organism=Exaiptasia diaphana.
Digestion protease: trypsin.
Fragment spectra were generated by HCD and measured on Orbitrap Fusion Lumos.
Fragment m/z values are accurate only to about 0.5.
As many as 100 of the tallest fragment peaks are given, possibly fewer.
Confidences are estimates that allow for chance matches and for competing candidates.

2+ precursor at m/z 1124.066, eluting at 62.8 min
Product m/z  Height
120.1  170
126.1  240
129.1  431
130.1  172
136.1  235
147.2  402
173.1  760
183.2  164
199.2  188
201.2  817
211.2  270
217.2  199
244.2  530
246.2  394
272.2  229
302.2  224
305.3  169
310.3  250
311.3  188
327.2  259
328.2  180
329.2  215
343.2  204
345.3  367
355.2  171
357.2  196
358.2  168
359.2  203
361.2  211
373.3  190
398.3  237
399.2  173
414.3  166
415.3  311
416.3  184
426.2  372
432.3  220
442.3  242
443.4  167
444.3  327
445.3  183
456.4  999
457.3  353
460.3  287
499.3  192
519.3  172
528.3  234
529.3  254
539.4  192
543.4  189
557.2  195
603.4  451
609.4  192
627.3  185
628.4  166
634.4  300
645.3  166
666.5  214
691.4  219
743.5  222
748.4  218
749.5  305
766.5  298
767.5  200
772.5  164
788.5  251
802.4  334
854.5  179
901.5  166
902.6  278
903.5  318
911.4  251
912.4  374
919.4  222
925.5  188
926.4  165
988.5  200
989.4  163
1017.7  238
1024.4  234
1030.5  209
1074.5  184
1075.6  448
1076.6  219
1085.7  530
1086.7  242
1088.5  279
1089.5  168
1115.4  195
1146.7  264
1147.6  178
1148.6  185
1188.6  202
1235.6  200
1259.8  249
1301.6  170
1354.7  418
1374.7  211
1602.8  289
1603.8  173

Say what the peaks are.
{"imm. F": 120.1, "y1-H2O+": 129.1, "imm. Y": 136.1, "y1+": 147.2, "a2+": 173.1, "b2-H2O+": 183.2, "b2+": 201.2, "a3+": 244.2, "y2+": 246.2, "b3+": 272.2, "b4+": 329.2, "y3+": 359.2, "b5-H2O+": 426.2, "b5+": 444.3, "y4+": 456.4, "y4+ iso1": 457.3, "a6+": 529.3, "b6-H2O+": 539.4, "b6+": 557.2, "y5+": 603.4, "y6-H2O+": 748.4, "y6-NH3+": 749.5, "y6+": 766.5, "y13++": 802.4, "y15++": 902.6, "y7+": 903.5, "b10+": 988.5, "y8+": 1017.7, "parent-H2O++": 1115.4, "y9+": 1146.7, "y9+ iso1": 1147.6, "y10+": 1259.8, "y11+": 1374.7}

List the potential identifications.
SIAGDLSTQDLENHYFPLVK - 99%

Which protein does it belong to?
Phosphatase PP2A regulatory subunit A/Splicing factor 3B subunit 1-like HEAT repeat domain-containing protein (A0A913Y220), residues 114 to 133.

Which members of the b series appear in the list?
b2, b3, b4, b5, b6 and b10.

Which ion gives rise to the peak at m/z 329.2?
m/z 329.2: b4+, the first 4 residues (SIAG), charge 1+.

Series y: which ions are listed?
y1, y2, y3, y4, y5, y6, y7, y8, y9, y10, y11, y13 and y15.